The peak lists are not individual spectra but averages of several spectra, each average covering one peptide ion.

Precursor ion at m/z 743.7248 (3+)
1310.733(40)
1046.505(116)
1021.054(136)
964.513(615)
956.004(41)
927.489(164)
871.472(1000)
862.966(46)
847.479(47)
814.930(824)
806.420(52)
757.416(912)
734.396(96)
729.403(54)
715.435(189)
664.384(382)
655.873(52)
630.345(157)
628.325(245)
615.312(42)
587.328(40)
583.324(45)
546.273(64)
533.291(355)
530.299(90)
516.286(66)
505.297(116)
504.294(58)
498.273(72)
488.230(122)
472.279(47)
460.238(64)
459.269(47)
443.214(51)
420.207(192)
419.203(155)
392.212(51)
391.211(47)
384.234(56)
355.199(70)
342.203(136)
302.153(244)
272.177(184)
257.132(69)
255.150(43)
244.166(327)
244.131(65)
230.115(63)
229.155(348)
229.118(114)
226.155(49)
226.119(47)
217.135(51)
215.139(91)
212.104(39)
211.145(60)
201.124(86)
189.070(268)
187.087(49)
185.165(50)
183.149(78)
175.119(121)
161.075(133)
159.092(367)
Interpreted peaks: W immonium (159.092); a_2+ (161.075); y_1+ (175.119); b_2+ (189.070); internal ID-CO (201.124); internal PN (212.104); internal ID (229.118); b_3+ (302.153); y_3-H2O+ (384.234); y_4+ (459.269); a_4+ (460.238); b_4+ (488.230); y_5+ (587.328); y_11-NH3++ (655.873); y_11++ (664.384); y_6+ (734.396); y_13++ (757.416); y_14-NH3++ (806.420); y_14++ (814.930); y_7+ (847.479); y_15-NH3++ (862.966); y_15++ (871.472); y_16-NH3++ (956.004); y_16++ (964.513); y_17++ (1021.054); y_11-NH3+ (1310.733)
Top hit: GMLWIDGEPNRLLFQGVQR
Match probability: 99%
PTMs: none
Chemical formula: C100H157N29O27S
Theoretical neutral mass: 2228.1524 Da
Share of listed intensity explained: 59%
Species: Escherichia coli
Order taken from the database: G1-M2, G7-E8, P9-L12, G16-Q18

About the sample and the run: Organism(s): Escherichia coli. Fragmentation used: HCD.